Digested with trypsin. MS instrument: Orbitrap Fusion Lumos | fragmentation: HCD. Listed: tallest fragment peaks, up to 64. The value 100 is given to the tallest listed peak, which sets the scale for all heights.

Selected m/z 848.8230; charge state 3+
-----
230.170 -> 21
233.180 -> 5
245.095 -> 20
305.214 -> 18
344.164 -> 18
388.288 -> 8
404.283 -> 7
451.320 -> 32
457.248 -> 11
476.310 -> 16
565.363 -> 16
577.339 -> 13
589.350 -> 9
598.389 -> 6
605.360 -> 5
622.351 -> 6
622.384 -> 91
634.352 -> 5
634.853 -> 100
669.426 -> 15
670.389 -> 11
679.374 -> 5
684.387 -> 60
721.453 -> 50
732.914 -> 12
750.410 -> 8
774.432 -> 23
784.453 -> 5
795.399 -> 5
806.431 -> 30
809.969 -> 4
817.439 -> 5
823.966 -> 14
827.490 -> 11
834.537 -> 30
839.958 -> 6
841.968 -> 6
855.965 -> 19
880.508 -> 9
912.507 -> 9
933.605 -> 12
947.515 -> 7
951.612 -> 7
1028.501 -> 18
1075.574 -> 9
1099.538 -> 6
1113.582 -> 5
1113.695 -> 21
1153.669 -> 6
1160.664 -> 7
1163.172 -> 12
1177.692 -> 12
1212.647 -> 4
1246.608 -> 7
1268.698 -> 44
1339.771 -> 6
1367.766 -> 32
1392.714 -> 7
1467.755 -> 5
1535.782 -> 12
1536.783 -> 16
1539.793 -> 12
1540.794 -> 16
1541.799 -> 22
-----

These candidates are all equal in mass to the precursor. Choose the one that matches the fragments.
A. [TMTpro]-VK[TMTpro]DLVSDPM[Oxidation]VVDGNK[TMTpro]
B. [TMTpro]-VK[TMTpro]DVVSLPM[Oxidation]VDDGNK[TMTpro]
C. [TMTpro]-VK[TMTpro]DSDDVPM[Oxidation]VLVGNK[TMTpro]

The answer is [TMTpro]-VK[TMTpro]DSDDVPM[Oxidation]VLVGNK[TMTpro], option C.

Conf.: 0.99
Ion assignments: b6(2+) = 634.853 | y3 = 622.384 | b7(2+) = 684.387 | y4 = 721.453 | b6 = 1268.698 | b7 = 1367.766 | y1 = 451.320 | y5 = 834.537 | b9(2+) = 806.431 | y8-CH4SO = 1113.695 | int(PM[Oxidation]) = 245.095 | b10(2+) = 855.965 | int(VPM[Oxidation]) = 344.164 | intact tag = 305.214 | b3(2+) = 476.310 | y2 = 565.363 | b5(2+) = 577.339 | y8 = 1177.692 | y6 = 933.605 | b8(2+) = 732.914 | int(PM[Oxidation]VL) = 457.248 | parent-CH4SO(3+) = 827.490 | b11(2+) = 912.507 | y8(2+) = 589.350 | b1 = 404.283 | y8-NH3 = 1160.664 | b3 = 951.612 | b5 = 1153.669 | a7 = 1339.771 | y3-NH3 = 605.360